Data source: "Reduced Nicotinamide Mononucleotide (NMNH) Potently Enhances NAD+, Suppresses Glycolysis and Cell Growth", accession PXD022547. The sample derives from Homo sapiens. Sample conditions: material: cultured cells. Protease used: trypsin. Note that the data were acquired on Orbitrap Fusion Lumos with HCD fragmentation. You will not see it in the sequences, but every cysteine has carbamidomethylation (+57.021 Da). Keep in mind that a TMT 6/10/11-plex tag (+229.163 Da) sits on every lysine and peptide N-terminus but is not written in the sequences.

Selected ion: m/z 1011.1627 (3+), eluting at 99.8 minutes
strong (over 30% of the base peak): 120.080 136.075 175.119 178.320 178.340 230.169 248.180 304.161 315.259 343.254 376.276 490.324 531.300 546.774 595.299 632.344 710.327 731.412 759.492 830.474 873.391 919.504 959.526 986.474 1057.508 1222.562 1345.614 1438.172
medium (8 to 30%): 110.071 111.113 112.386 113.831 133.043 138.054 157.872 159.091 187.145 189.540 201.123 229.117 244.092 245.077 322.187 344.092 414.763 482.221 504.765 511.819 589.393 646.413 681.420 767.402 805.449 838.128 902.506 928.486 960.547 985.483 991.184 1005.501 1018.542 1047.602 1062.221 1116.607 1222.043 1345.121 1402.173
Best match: IFVGLCQVGAWGCFDEFNRLEER
How sure: fairly confident
Modified residues: only the fixed ones; Formula: C133[13C]4H204N35[15N]O38S2; Calculated monoisotopic mass: 3030.4683 Da; Precursor mass error: -0.7 ppm; Backbone bonds with an ion: 9 of 22; Taxon: Homo sapiens
Peak identities: 175.119 (y1) | 304.161 (y2) | 546.774 (y8^2) | 1222.043 (y20^2) | 1345.121 (y22^2) | 343.254 (b1) | 490.324 (b2) | 589.393 (b3) | 646.413 (b4) | 759.492 (b5) | 1047.602 (b7) | 315.259 (a1) | 1005.501 (prec-NH3^3) | 531.300 (int. FNRL) | 120.080 (F immonium) | 133.043 (C(cam) immonium) | 159.091 (W immonium) | 230.169 (whole tag) | 1345.614 (y22^2 M+1)